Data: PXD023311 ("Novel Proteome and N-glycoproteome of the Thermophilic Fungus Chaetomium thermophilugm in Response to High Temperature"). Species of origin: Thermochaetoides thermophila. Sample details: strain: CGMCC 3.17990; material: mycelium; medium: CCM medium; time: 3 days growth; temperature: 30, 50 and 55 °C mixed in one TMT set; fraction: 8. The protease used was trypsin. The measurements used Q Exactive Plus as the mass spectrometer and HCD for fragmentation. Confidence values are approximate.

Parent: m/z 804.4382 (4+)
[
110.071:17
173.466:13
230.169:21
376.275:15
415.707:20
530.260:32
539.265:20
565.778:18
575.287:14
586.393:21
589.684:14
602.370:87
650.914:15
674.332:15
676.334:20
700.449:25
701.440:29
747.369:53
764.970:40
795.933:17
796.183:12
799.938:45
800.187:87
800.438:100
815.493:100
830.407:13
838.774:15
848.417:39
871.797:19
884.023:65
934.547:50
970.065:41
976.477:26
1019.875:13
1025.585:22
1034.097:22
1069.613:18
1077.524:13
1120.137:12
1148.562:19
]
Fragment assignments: y1 +K(tmt) = 376.275 | y3 +PE = 602.370 | y4 +V = 701.440 | y6++ +IK(tmt) = 586.393 | y7++ +E = 650.914 | y8++ +V = 700.449 | y9++ +E = 764.970 | y10++ +T = 815.493 | y11++ +H = 884.023 | y11+++ = 589.684 | y12++ +T = 934.547 | y13++ +A = 970.065 | y14++ +Q = 1034.097 | y15++ +A = 1069.613 | y16++ +T = 1120.137 | b3 +(tmt)-ESE = 575.287 | b4 +T = 676.334 | b5 +A = 747.369 | b6 +T = 848.417 | b7 +Q = 976.477 | b8 +T = 1077.524 | b9 +A = 1148.562 | b19+++ = 838.774 | b20+++ +V = 871.797 | y14-NH3++ = 1025.585 | b6-H2O = 830.407 | precursor-H2O++++ = 799.938 | precursor-NH3++++ = 800.187 | immonium H = 110.071 | intact tag = 230.169 | precursor-NH3++++ iso1 = 800.438
Top candidate: (tmt)-ESETATQTAQATHTEVEIK(tmt)VPEK(tmt)
P(correct): 0.99
PTMs: a TMT 6/10/11-plex tag on the N-terminus, a TMT 6/10/11-plex tag on K19 and a TMT 6/10/11-plex tag on K23
Matched intensity: 87%
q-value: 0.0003
From protein: Putative woronin body protein (CTHT_0014000, G0S1L2)